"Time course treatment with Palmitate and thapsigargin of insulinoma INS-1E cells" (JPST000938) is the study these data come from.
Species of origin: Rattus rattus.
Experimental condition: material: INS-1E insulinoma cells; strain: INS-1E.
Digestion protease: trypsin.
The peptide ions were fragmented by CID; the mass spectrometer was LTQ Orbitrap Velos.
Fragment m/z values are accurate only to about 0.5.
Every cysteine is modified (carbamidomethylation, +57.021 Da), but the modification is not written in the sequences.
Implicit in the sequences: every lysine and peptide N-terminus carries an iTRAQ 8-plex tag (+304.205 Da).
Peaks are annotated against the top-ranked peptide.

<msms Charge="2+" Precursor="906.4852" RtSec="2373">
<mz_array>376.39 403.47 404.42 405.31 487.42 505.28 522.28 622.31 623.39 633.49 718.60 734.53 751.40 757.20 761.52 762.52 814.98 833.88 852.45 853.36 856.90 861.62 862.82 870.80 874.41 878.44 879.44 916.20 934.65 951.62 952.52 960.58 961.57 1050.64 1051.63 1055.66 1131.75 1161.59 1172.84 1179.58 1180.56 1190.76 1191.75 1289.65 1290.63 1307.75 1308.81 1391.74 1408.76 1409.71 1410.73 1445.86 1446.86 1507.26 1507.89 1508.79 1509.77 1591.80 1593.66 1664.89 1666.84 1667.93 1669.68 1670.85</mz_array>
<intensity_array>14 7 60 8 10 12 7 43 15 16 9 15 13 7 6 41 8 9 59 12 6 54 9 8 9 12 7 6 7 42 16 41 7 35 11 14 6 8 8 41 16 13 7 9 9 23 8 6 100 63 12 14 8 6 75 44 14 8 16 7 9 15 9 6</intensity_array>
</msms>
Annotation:
622.31,y6
751.40,y7
852.45,y8
951.62,y9
1050.64,y10
1179.58,y11
1307.75,y12
1408.76,y13
404.42,b1
505.28,b2
633.49,b3
762.52,b4
861.62,b5
960.58,b6
1190.76,b8
934.65,y9-NH3
1161.59,y11-H2O
1289.65,y12-H2O
1391.74,y13-NH3
487.42,b2-H2O
1445.86,b11-H2O
376.39,a1
734.53,a4
405.31,b1 isotope
623.39,y6 isotope
853.36,y8 isotope
862.82,b5 isotope
952.52,y9 isotope
961.57,b6 isotope
1051.63,y10 isotope
1180.56,y11 isotope
1191.75,b8 isotope
1290.63,y12-H2O isotope
1308.81,y12 isotope
1409.71,y13 isotope
Proposed sequence: VTQEVVTESSVSSR
P(correct): 99%
Close rivals: none in contention
Modified residues: only the fixed ones
Intensity explained: 70%
Bond coverage: 8 of 13
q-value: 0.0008
Precursor neutral mass: 1810.956 Da